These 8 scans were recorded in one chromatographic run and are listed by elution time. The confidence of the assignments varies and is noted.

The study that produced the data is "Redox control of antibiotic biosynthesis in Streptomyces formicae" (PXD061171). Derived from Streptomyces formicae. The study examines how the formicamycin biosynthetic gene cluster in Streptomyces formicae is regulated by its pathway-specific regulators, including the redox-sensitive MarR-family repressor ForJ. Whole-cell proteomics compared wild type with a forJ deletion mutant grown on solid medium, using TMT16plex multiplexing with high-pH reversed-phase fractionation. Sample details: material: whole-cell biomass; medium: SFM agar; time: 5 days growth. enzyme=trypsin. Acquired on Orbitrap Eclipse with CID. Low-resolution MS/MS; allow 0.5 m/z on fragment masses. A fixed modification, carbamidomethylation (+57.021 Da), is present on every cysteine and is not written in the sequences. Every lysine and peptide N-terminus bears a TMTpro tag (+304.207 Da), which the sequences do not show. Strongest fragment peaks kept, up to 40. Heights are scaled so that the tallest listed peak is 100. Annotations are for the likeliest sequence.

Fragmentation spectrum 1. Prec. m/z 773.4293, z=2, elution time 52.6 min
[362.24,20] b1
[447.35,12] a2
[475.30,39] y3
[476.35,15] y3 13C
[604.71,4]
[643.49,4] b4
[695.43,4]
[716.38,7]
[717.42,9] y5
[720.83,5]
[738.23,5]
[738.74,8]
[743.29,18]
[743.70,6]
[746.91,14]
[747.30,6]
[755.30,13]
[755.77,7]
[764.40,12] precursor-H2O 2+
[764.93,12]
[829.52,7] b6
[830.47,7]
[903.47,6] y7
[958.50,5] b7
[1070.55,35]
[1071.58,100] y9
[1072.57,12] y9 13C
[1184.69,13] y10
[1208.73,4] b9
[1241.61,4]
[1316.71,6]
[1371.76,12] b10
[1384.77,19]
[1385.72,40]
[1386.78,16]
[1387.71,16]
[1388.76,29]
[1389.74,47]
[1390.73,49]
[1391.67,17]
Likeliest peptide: GLPAGEQ(deam)IHYR [85%] / GLPAGEQIHYR at M+1 [5%]
The extra dalton could be deamidation or an isotope peak.

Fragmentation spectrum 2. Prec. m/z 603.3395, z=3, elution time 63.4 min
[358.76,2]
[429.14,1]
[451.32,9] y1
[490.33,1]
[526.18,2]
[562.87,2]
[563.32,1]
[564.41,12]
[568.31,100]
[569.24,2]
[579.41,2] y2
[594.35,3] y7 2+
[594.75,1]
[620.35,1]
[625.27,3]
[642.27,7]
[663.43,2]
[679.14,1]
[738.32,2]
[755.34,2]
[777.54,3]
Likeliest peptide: LSDWDAVHQK at M+1 [75%]

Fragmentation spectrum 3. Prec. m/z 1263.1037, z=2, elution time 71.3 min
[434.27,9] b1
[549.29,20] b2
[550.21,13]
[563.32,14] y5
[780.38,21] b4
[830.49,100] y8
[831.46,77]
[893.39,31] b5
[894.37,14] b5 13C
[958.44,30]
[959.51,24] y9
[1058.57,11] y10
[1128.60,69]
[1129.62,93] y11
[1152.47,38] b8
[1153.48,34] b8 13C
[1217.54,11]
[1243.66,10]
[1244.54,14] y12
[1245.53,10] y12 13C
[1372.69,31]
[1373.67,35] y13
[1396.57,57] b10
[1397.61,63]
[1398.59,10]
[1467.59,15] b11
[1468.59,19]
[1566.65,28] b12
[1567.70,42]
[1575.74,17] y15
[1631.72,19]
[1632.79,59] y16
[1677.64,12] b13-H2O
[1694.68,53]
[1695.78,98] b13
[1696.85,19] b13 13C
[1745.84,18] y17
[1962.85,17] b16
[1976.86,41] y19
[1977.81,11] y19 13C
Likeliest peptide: EDCALGSDEDAVQ(deam)PGIFGPSR [80%] / EDCALGSDEDAVQPGIFGPSR at M+1 [10%]
The extra dalton could be deamidation or an isotope peak.
Species: Streptomyces formicae

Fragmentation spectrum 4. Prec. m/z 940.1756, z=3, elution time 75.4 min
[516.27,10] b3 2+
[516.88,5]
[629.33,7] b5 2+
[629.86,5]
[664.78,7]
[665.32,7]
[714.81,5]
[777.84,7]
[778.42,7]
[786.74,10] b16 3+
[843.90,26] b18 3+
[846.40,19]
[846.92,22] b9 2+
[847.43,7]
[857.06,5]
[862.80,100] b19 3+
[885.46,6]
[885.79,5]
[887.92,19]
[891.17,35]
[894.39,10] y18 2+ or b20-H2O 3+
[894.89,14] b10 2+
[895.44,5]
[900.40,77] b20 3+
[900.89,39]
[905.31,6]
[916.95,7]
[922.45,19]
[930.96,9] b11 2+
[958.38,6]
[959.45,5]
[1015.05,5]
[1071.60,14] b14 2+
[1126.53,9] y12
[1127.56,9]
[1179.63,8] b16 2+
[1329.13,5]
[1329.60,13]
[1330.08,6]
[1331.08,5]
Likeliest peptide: KFFPEAPEHPAPALSEGNGLT at M+1 [95%]
Species: Streptomyces formicae

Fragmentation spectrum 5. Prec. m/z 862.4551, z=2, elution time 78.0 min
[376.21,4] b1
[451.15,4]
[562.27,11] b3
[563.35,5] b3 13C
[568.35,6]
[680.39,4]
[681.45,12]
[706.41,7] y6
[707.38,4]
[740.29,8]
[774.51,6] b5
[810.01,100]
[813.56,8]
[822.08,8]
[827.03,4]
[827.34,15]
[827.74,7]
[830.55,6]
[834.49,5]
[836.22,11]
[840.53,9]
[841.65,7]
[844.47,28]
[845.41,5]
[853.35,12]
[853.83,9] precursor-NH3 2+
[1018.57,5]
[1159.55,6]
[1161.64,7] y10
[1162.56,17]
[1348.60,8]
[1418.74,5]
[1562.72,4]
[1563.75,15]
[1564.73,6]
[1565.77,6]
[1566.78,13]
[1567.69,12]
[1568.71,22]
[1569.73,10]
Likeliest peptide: AADLVNEGLTEMR at M+1 [55%] / AADLVN(deam)EGLTEMR [10%]
The extra dalton could be deamidation or an isotope peak.

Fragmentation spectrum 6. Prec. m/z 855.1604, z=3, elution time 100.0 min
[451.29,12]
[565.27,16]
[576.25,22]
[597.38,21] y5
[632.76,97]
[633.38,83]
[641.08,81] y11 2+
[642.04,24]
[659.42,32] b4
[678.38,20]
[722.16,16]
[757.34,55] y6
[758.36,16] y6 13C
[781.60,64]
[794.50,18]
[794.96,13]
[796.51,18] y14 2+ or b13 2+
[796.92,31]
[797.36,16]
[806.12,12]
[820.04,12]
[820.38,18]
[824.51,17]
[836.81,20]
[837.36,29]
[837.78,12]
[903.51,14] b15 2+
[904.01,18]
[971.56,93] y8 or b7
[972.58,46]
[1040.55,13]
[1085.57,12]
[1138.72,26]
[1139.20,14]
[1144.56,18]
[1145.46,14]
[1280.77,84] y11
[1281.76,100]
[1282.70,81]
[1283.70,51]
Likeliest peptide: PLGSPSQPTIPVLDVCPIVLR at M+1 [90%]
Species: Streptomyces formicae

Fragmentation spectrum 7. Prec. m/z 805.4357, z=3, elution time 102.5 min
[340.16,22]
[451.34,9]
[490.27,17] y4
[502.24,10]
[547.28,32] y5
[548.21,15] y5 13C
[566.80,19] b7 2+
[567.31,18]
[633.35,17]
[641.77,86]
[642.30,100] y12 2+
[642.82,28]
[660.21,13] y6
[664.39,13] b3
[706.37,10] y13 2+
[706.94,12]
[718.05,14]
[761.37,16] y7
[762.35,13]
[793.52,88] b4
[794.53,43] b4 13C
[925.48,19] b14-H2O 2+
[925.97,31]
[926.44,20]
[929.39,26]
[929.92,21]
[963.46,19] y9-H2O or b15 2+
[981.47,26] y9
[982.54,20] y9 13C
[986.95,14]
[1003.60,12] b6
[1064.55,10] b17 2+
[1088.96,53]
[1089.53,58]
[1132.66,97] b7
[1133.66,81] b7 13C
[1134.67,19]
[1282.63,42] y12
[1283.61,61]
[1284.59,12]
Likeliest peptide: FVIEPLEPGFGYTLGN(deam)SLR [90%]
Species: Streptomyces formicae

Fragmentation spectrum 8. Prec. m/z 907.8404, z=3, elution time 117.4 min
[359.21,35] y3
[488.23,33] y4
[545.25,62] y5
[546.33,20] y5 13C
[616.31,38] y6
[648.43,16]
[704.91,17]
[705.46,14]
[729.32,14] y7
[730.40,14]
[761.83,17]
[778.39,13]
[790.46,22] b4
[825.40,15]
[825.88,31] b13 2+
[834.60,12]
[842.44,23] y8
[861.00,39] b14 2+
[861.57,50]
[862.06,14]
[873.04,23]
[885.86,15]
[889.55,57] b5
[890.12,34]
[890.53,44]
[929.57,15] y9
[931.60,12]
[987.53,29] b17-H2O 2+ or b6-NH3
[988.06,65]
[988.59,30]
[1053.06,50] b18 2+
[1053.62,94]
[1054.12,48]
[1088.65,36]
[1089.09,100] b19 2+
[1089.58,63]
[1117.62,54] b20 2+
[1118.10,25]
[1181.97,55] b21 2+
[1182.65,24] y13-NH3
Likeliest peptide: CIVLVDAGYLLGAAASLLAGEPSR at M+1 [90%]
Species: Streptomyces formicae